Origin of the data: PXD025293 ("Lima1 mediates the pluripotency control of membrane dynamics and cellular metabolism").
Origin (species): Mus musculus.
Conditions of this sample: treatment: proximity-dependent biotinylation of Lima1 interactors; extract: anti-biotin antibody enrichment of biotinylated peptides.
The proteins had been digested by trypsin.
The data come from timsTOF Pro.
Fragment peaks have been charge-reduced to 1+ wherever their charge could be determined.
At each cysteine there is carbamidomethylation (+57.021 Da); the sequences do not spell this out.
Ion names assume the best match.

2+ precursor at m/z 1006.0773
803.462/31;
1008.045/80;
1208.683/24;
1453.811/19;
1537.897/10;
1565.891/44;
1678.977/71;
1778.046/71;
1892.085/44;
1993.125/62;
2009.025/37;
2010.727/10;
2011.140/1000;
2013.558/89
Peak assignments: 803.462: y7, 1208.683: b11, 1565.891: b14, 1678.977: b15, 1778.046: b16, 1892.085: b17, 1537.897: a14, 2011.140: prec
Interpretation: RPPPPNSVIHLPFIIVNT
Match probability: 90%
Next best: none close
PTMs: none; Chemical formula: C95H151N25O23; Theoretical neutral mass: 2010.1415 Da; Bond coverage: 5 of 17; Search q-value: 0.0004; Protein's organism: Mus musculus; Neutral mass: 2010.140 Da